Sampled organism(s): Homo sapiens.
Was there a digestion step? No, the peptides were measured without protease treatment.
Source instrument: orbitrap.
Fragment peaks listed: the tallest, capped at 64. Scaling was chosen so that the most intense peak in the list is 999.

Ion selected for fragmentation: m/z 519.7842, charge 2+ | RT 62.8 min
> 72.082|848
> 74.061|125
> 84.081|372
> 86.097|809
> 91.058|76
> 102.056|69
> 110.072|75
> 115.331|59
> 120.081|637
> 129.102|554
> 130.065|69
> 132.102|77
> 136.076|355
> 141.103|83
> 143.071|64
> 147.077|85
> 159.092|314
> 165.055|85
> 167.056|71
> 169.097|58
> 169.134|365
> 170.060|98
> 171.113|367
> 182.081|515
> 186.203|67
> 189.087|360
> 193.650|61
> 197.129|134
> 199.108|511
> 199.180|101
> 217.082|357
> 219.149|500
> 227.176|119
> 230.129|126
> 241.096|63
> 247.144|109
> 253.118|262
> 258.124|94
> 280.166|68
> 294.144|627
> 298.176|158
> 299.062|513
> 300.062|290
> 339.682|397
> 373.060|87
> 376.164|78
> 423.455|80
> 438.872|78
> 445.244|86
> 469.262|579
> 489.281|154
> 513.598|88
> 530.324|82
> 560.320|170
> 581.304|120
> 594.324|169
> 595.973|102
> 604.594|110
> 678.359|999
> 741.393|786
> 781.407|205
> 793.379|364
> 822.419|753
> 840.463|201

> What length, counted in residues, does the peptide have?
10 residues.

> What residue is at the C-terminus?
Tyrosine, i.e. Y.

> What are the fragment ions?
72.082: immonium V
74.061: a1
84.081: immonium K-NH3
120.081: immonium F
136.076: immonium Y
171.113: a2
182.081: y1
199.108: b2
253.118: y2
280.166: b3-H2O
298.176: b3
445.244: b4
469.262: y9(2+)
594.324: y6
741.393: y7
840.463: y8

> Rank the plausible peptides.
TPVFGKGVAY
Certainty: almost certain

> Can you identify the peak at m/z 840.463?
The signal at m/z 840.463 is annotated y8: the last 8 residues (VFGKGVAY), charge 1+.

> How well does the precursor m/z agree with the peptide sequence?
Calculation gives m/z 519.7846, hence an error of -0.7 ppm.